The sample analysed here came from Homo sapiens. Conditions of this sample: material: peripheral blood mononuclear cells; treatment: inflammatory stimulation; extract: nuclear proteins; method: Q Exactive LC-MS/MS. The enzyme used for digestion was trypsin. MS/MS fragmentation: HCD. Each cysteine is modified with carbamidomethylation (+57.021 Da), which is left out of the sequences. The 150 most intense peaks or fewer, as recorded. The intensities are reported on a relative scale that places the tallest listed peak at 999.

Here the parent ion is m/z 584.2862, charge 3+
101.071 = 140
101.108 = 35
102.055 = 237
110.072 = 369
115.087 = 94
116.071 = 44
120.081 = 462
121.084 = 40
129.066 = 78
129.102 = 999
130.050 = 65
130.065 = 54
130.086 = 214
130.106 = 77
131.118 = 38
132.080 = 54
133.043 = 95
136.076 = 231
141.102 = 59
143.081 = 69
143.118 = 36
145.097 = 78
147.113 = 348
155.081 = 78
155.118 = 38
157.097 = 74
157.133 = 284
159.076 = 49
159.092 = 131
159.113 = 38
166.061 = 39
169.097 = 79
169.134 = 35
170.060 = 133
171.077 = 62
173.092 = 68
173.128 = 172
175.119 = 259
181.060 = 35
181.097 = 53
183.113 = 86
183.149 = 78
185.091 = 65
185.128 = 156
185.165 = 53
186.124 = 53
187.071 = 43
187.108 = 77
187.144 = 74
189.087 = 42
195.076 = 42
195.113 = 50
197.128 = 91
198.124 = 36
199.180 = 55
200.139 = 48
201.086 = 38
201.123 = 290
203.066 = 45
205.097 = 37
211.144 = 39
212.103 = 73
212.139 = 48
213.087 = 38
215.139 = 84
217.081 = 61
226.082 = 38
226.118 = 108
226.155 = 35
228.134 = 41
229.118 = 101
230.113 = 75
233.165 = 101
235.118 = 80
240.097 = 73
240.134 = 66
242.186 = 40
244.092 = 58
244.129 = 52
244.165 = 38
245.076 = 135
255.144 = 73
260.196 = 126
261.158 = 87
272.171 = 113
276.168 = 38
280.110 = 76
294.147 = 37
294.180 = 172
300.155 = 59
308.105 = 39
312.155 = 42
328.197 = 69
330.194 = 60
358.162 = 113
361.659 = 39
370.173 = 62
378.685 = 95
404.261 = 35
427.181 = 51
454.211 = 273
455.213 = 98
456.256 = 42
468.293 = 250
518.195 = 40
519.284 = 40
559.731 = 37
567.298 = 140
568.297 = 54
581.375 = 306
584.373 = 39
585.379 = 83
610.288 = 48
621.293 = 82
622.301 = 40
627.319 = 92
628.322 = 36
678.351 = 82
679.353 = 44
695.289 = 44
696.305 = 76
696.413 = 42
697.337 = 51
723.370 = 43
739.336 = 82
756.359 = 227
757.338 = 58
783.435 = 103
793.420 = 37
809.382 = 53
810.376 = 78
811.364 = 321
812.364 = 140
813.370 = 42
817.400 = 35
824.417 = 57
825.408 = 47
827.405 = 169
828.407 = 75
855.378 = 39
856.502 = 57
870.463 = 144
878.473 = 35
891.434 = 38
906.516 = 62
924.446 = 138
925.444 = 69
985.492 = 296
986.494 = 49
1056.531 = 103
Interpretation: KAQQGNEALDEICFK
Conf.: 99%
Chemical formula: C74H119N21O26S
Calculated monoisotopic mass: 1749.8356 Da
Error: +0.7 ppm
Matched intensity: 38%
Backbone bonds with an ion: 11 of 14
Protein match: Integrator complex subunit 8 (INTS8, Q75QN2)
Protein positions: 369-383
Species: Homo sapiens
Observed mass: 1749.837 Da
Residues the ladder does not order: K1-A2, G5-N6, D10-E11
Assigned peaks:
Imm-Q: 101.071
a1: 101.108
Imm-E: 102.055
Imm-F: 120.081
Imm-F iso1: 121.084
y1-H2O: 129.102
y1-NH3: 130.086
Imm-C(cam): 133.043
y1: 147.113
b2-NH3: 183.113
b2: 200.139
y2-H2O: 276.168
y2: 294.180
internal-ALD: 300.155
b3: 328.197
internal-LDE: 358.162
b7-NH3++: 370.173
b7++: 378.685
y3: 454.211
y3 iso1: 455.213
b4: 456.256
internal-DEIC: 518.195
y4: 567.298
y4 iso1: 568.297
b6-NH3: 610.288
b6: 627.319
b6 iso1: 628.322
b7-NH3: 739.336
b7: 756.359
b8-H2O: 809.382
b8-NH3: 810.376
y6: 811.364
y6 iso1: 812.364
y6 iso2: 813.370
b8: 827.405
b8 iso1: 828.407
y7: 924.446
y7 iso1: 925.444